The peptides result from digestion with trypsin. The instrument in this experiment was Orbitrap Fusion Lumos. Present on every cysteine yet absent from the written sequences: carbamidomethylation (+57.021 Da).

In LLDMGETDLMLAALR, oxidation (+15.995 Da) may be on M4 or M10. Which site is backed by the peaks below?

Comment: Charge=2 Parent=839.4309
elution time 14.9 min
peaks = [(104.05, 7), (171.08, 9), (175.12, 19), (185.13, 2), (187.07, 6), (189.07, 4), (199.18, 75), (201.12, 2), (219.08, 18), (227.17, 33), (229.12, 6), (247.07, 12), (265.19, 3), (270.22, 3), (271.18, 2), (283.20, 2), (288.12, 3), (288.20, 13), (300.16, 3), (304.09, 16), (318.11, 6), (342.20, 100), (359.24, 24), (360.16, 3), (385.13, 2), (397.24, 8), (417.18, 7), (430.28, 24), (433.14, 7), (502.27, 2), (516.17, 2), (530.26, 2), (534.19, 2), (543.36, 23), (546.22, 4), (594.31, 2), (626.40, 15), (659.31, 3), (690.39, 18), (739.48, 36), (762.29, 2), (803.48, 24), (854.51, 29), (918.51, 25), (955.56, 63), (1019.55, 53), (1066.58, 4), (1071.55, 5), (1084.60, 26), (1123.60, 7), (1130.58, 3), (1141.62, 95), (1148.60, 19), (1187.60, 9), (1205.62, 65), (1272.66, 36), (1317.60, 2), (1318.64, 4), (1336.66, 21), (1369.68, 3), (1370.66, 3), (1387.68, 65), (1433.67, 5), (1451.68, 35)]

A fit to y8 at 918.51, y9 at 1019.55 and y11 at 1205.62 is obtained with M10 and not with M4. The site of modification is M10; the peptide is LLDMGETDLM[+15.9949]LAALR.

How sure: confident
Labelled peaks: 175.12 -> y1; 288.20 -> y2; 359.24 -> y3; 430.28 -> y4; 543.36 -> y5; 690.39 -> y6; 803.48 -> y7; 918.51 -> y8; 1019.55 -> y9; 1148.60 -> y10; 1205.62 -> y11; 1336.66 -> y12; 1451.68 -> y13; 227.17 -> b2; 342.20 -> b3; 530.26 -> b5; 659.31 -> b6; 271.18 -> y2-NH3; 626.40 -> y6-CH4SO; 739.48 -> y7-CH4SO; 854.51 -> y8-CH4SO; 955.56 -> y9-CH4SO; 1084.60 -> y10-CH4SO; 1130.58 -> y10-H2O; 1141.62 -> y11-CH4SO; 1187.60 -> y11-H2O; 594.31 -> y11-H2O²⁺; 1272.66 -> y12-CH4SO; 1318.64 -> y12-H2O; 1387.68 -> y13-CH4SO; 1433.67 -> y13-H2O; 199.18 -> a2; 502.27 -> a5; 185.13 -> LA internal; 187.07 -> GE internal; 189.07 -> MG internal; 201.12 -> LD-CO internal; 219.08 -> DM-CO internal; 229.12 -> LD internal; 247.07 -> DM internal; 288.12 -> GET internal; 304.09 -> DMG internal; 318.11 -> MGE internal; 360.16 -> LDM internal; 417.18 -> LDMG internal; 433.14 -> DMGE internal; 104.05 -> M immonium